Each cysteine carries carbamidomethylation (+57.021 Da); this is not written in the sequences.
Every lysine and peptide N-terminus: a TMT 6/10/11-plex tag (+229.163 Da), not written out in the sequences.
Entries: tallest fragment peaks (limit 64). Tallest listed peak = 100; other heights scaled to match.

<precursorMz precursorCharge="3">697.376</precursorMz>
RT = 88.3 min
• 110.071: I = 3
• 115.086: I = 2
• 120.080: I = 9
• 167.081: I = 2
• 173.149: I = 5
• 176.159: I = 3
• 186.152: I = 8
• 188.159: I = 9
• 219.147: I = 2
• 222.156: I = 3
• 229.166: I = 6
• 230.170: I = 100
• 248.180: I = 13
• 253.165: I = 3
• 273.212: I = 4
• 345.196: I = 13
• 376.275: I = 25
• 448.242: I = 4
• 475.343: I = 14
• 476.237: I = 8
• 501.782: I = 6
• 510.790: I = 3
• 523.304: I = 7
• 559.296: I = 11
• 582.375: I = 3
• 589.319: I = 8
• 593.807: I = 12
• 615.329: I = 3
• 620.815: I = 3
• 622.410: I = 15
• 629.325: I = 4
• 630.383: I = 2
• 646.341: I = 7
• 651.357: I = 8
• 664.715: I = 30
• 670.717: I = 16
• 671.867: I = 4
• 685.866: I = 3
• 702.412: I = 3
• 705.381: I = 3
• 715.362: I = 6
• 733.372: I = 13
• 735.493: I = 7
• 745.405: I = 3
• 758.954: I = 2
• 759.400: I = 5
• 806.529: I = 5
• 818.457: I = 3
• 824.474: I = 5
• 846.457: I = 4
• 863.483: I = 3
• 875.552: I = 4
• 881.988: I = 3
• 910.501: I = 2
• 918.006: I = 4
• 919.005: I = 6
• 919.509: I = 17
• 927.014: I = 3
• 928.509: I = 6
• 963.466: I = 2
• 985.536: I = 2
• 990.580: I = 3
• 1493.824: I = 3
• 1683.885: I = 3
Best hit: DMLGSLRDS(+79.97)ALFVK
Reliability: very high, 99%
Formula: C84[13C]8H155N20[15N]2O28PS; Explained intensity: 67%; Backbone bonds with an ion: 13 of 13; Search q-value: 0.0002; From protein: Cdc42 effector protein 4 (CDC42EP4, Q9H3Q1); Observed mass: 2089.106 Da
What each peak is: y1 +K at 376.28, y2 +V at 475.34, y3 +F at 622.41, y4 +L at 735.49, y5 +A at 806.53, b1 +D at 345.20, b2 +M at 476.24, b3 +L at 589.32, b4 +G at 646.34, b5 +S at 733.37, b6 +L at 846.46, b7++ +R at 501.78, b8++ +D at 559.30, y6-H3PO4 at 875.55, y7-H3PO4 at 990.58, y9-H3PO4++ at 630.38, y11-H3PO4++ at 702.41, y12-H3PO4++ at 758.95, y13-H3PO4++ at 824.47, b5-H2O at 715.36, b7-NH3 at 985.54, b9-H3PO4++ at 593.81, b10-H3PO4++ at 629.33, b11-H3PO4++ at 685.87, b12-H3PO4++ at 759.40, a2 at 448.24, a5 at 705.38, a6 at 818.46, p-H3PO4+++ at 664.72, Imm-F at 120.08, tag ion at 230.17

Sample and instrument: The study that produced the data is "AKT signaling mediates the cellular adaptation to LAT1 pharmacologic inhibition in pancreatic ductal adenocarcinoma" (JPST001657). Source organism: Homo sapiens. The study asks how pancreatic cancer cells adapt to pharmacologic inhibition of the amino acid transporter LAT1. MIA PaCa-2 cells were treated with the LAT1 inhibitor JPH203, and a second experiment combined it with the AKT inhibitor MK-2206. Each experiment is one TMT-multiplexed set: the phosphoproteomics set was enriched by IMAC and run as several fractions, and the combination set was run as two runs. The digestion used trypsin. Measured on Q Exactive.